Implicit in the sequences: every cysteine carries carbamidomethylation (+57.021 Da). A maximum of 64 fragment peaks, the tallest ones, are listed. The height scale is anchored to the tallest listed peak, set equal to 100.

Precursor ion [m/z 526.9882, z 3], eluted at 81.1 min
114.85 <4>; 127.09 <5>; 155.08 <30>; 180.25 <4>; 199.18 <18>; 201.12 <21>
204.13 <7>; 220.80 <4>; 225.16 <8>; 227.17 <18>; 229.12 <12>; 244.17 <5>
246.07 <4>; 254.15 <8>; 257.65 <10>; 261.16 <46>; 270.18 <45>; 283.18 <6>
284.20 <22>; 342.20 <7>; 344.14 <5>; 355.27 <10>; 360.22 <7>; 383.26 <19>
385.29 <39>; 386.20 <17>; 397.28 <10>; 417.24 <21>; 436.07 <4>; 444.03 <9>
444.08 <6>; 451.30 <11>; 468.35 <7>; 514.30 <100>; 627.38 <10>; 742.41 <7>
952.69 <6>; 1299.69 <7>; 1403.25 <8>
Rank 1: VGLILLDLDLPGVGGK
Est. probability: 99%
Competing matches: n/a
PTMs: none; Formula: C73H127N17O21; Precursor mass error: +2.2 ppm; Backbone bonds with an ion: 9 of 15; Measured neutral mass: 1577.943 Da; Order not fixed by the main ion series: V1-L3, L5-L8, G15-K16
Labelled peaks:
- PG-CO internal, 127.09
- PG internal, 155.08
- LI-CO internal, 199.18
- LD-CO internal, 201.12
- y2+, 204.13
- LI internal, 227.17
- LD internal, 229.12
- PGV internal, 254.15
- y6++, 257.65
- y3+, 261.16
- b3+, 270.18
- GLI internal, 284.20
- LLD internal, 342.20
- a4+, 355.27
- y4+, 360.22
- b4+, 383.26
- GLIL internal, 397.28
- y5+, 417.24
- y6+, 514.30
- y7+, 627.38
- y8+, 742.41

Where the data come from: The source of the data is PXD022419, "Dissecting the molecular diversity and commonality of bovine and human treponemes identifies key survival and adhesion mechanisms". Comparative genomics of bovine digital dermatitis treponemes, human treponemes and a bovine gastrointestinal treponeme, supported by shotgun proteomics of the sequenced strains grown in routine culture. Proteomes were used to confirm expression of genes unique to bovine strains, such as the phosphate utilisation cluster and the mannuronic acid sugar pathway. Recorded for this sample: material: cell pellet. Proteolytic enzyme: trypsin. These spectra were measured on Q Exactive.